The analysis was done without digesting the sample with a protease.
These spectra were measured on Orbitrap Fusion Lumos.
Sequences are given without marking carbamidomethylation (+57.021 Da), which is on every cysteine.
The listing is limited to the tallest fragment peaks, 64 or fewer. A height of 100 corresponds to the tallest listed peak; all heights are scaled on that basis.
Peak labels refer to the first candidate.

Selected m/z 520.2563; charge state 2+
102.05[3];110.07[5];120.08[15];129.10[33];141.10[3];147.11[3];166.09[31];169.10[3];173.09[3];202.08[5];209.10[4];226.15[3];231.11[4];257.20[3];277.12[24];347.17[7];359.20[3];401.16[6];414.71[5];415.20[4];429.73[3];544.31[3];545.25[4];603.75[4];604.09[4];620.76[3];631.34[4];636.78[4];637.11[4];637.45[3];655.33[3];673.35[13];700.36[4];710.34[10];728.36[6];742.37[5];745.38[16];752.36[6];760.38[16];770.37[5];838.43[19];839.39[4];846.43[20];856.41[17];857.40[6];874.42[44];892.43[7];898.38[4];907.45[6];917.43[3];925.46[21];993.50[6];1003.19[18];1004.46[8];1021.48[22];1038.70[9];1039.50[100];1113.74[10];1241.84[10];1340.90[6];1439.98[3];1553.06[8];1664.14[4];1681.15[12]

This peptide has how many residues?
Length: 9 residues.

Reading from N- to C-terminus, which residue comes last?
F = phenylalanine.

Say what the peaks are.
166.09 y1 | 710.34 y6 | 838.43 y7 | 925.46 y8 | 202.08 b2 | 745.38 b7 | 874.42 b8 | 277.12 y2-H2O | 907.45 y8-H2O | 728.36 b7-NH3 | 856.41 b8-H2O | 857.40 b8-NH3 | 846.43 a8 | 1039.50 precursor | 102.05 E immonium | 120.08 F immonium

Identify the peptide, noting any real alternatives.
NSKKSEAEF
Assignment confidence: very strong

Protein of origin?
Transcription elongation factor SPT6 (SUPT6H, Q7KZ85, Homo sapiens), residues 895 to 903.

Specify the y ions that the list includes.
y1, y6, y7 and y8.